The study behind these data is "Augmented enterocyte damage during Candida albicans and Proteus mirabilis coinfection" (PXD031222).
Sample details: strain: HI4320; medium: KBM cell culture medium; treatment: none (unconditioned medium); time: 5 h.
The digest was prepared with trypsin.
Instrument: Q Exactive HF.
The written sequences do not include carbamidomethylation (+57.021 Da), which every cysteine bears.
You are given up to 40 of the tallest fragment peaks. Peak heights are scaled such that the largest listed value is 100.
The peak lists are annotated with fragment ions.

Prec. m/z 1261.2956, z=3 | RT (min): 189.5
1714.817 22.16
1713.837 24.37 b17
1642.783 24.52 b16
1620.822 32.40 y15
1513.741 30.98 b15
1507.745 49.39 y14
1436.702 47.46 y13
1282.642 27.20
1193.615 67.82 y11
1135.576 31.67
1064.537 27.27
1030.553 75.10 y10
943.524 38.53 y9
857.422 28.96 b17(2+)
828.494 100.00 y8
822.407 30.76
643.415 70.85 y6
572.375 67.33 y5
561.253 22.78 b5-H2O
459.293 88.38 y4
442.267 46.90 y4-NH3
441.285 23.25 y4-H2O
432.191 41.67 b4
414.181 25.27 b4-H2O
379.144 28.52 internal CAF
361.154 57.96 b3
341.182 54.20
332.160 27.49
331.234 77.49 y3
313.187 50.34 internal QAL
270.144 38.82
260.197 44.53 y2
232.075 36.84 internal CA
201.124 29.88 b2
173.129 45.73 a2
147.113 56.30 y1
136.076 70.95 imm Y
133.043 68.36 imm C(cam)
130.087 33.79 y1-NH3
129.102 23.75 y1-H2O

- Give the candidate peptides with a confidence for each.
  SLCAFGGLDAVTHALEAYVSVLANEYSDGQALQALK
P(correct): 99%

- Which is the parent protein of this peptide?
  Aldehyde-alcohol dehydrogenase (adhE, B4EXR9, Proteus mirabilis), residues 645 to 680.

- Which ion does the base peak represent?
  The peak at m/z 828.494 is the ion y8, which here means the last 8 residues (GQALQALK), charge 1+.

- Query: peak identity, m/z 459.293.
  Peak at m/z 459.293, assigned y4: the last 4 residues (QALK), charge 1+.